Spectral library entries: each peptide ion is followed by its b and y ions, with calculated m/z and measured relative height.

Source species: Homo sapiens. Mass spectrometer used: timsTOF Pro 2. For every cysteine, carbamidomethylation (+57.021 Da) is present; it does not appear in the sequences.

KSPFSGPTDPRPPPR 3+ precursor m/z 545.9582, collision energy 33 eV
917.44 100 (b9+)
754.39 20 (y14++)
719.43 32 (y6+)
710.87 50 (y13++)
662.34 38 (y12++)
588.81 52 (y11++)
547.29 43 (b5+)
545.29 57 (y10++)
516.78 51 (y9++)
466.28 40 (y4+)
360.22 52 (y6++)

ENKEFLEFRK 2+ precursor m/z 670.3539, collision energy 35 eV
968.52 47 (y7+)
839.48 80 (y6+)
692.41 97 (y5+)
579.32 54 (y4+)
501.23 61 (b4+)
450.28 56 (y3+)
372.19 100 (b3+)

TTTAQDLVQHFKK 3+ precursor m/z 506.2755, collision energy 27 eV
1014.57 75 (y8+)
899.55 63 (y7+)
786.46 95 (y6+)
708.39 61 (y12++)
687.39 59 (y5+)
657.86 97 (y11++)
618.27 79 (b6+)
607.34 100 (y10++)
571.82 82 (y9++)
559.34 78 (y4+)
422.28 42 (y3+)

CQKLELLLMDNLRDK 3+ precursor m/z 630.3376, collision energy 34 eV
891.44 58 (y7+)
885.49 45 (b7+)
800.96 100 (y13++)
772.40 28 (b6+)
760.39 8 (y6+)
736.91 40 (y12++)
659.32 16 (b5+)
645.37 78 (y5+)
530.28 30 (b4+)
443.25 74 (b7++)
417.19 87 (b3+)

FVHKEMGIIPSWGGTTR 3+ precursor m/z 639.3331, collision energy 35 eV
1239.66 22 (b11+)
1144.61 20 (y11+)
1055.57 4 (b9+)
974.51 15 (y9+)
942.49 51 (b8+)
861.42 100 (y8+)
835.43 33 (y15++)
829.40 60 (b7+)
772.38 25 (b6+)
764.37 54 (y7+)
677.34 28 (y6+)
641.34 41 (b5+)
491.26 56 (y5+)
487.76 53 (y9++)
471.75 38 (b8++)
431.21 97 (y8++)
384.20 39 (b3+)

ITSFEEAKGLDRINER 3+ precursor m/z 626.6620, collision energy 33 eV
972.52 21 (y8+)
882.95 59 (y15++)
832.42 100 (y14++)
788.91 52 (y13++)
778.36 38 (b7+)
715.37 51 (y12++)
707.32 8 (b6+)
687.39 34 (y5+)
674.35 31 (b12++)
650.85 34 (y11++)
586.33 41 (y10++)
531.29 25 (y4+)
486.76 32 (y8++)
302.17 37 (b3+)

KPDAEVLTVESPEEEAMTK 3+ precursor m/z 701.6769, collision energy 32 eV
1249.56 32 (y11+)
1169.60 25 (b11+)
1150.49 29 (y10+)
1082.57 23 (b10+)
1021.45 57 (y9+)
953.53 31 (b9+)
934.42 64 (y8+)
854.46 29 (b8+)
837.37 26 (y7+)
753.41 14 (b7+)
708.32 18 (y6+)
698.35 26 (b13++)
675.81 39 (y12++)
640.33 65 (b6+)
625.28 37 (y11++)
585.31 32 (b11++)
579.28 17 (y5+)
541.79 28 (b10++)
541.26 27 (b5+)
511.23 31 (y9++)
467.71 100 (y8++)
450.24 20 (y4+)
419.19 47 (y7++)
379.20 35 (y3+)
341.18 32 (b3+)

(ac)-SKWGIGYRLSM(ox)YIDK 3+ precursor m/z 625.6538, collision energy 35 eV
1190.63 42 (b10+)
990.52 24 (b8+)
834.41 76 (b7+)
809.41 37 (y13++)
716.37 97 (y12++)
631.32 66 (y10++)
595.82 100 (b10++)
444.22 32 (b3+)
375.22 59 (y3+)
343.16 29 (y5++)